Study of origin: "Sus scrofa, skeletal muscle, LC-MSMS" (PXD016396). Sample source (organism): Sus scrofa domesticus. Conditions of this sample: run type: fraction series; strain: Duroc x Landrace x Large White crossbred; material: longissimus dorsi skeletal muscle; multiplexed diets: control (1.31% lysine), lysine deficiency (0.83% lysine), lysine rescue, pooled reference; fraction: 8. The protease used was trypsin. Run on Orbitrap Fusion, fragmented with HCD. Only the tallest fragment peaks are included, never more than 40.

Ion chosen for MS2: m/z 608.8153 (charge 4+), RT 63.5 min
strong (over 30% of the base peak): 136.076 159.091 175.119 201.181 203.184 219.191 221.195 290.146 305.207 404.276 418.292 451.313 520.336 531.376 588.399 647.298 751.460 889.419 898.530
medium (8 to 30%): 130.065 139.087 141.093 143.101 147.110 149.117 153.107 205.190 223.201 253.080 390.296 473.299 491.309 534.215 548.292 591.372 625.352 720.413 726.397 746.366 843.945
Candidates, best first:
1) [iTRAQ8plex]-VSWFK[iTRAQ8plex]DEADVLEDDR (99%)
Formula: C94[13C]14H166N26[15N]2O35
Calculated mass: 2431.2481 Da
Intensity explained: 24%
Cleavages seen: 7 of 14
Observed mass: 2431.232 Da
Peak annotations: 159.091 -> imm(W), 175.119 -> y1, 290.146 -> y2, 404.276 -> b1, 473.299 -> b2-H2O, 491.309 -> b2, 534.215 -> y4, 647.298 -> y5, 746.366 -> y6, 843.945 -> b9^2+